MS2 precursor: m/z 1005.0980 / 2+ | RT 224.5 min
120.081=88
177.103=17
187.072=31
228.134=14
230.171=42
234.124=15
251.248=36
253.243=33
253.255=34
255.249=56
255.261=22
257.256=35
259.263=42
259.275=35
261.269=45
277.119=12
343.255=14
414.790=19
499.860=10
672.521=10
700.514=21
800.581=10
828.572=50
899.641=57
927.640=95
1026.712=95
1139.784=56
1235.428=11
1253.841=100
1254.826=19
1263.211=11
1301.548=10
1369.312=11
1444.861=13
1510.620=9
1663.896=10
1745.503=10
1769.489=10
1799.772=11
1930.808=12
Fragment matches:
b1	343.255
b2	700.514
b3	828.572
b4	927.640
b5	1026.712
b6	1139.784
b7	1253.841
y2-H2O	187.072
a2	672.521
a3	800.581
a4	899.641
internal QV	228.134
internal FE	277.119
Imm-F	120.081
intact tag	230.171
First choice: (+229.16)-LK(+229.16)QVVLNFLSGFEG, probability 99%
Formula: C89[13C]8H155N19[15N]2O24
Matched intensity: 57%
Cleavages seen: 7 of 13
Protein match: ATP synthase subunit alpha (MGAL_10B056553, A0A8B6CRC1)
Location: 538-551
Neutral mass: 2008.181 Da
Residues whose order the peaks leave open: F8-G14

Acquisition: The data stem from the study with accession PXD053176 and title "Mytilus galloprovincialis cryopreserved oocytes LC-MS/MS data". Species: Mytilus galloprovincialis. The sample: material: oocytes; multiplexed conditions: seawater control, DMSO 1.5 M, ethylene glycol 1.5 M, each cryoprotectant with flash freezing or monitored slow freezing; fraction: 8. The protease here was trypsin. Data were collected on LTQ Orbitrap Elite.